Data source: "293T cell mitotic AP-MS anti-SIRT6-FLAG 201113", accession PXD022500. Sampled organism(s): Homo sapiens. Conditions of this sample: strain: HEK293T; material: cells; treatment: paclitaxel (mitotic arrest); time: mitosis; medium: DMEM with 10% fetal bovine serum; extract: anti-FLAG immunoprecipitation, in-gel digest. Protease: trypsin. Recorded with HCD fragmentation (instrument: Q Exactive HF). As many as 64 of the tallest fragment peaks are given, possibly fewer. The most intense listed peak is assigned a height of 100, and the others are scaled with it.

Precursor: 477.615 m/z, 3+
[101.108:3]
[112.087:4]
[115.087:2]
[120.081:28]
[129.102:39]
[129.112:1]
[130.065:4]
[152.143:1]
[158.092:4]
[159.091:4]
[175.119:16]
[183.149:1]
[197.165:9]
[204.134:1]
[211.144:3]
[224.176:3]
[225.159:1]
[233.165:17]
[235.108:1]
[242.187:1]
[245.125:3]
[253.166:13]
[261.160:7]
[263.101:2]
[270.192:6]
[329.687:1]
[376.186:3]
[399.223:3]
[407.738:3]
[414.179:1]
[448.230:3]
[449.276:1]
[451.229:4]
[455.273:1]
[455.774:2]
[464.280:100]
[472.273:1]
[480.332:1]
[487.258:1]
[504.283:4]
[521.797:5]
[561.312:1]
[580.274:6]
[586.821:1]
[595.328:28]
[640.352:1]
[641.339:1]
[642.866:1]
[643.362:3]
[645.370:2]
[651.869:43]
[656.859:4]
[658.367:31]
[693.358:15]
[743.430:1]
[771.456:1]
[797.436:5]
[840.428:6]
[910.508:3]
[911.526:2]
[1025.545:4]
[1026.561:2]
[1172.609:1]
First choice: KLFDIRPIWSR
Confidence: 99%
Modified residues: none
Theoretical neutral mass: 1429.8194 Da
Bond coverage: 9 of 10
Protein: General transcription factor 3C polypeptide 5 (GTF3C5, Q9Y5Q8)
Species: Homo sapiens
Order not fixed by the main ion series: W9-S10
Explained peaks:
101.108: a1
112.087: immonium R-NH3
120.081: immonium F
129.112: immonium R
158.092: y1-NH3
159.091: immonium W
175.119: y1
183.149: internal PI-CO
211.144: internal PI
224.176: b2-H2O
225.159: b2-NH3
233.165: internal LF-CO
235.108: internal FD-CO
242.187: b2
245.125: y2-NH3
261.160: internal LF
263.101: internal FD
270.192: internal IR
329.687: y5++
376.186: internal LFD
399.223: y6-NH3++
407.738: y6++
448.230: y3
455.273: y7-H2O++
455.774: y7-H2O++ iso1
464.280: y7++
480.332: internal IRPI
487.258: b4-NH3
504.283: b4
521.797: y8++
561.312: y4
595.328: y9++
640.352: y5-H2O
641.339: y5-NH3
642.866: y10-H2O++
643.362: y10-NH3++
651.869: y10++
658.367: y5
797.436: y6-NH3
1025.545: y8-NH3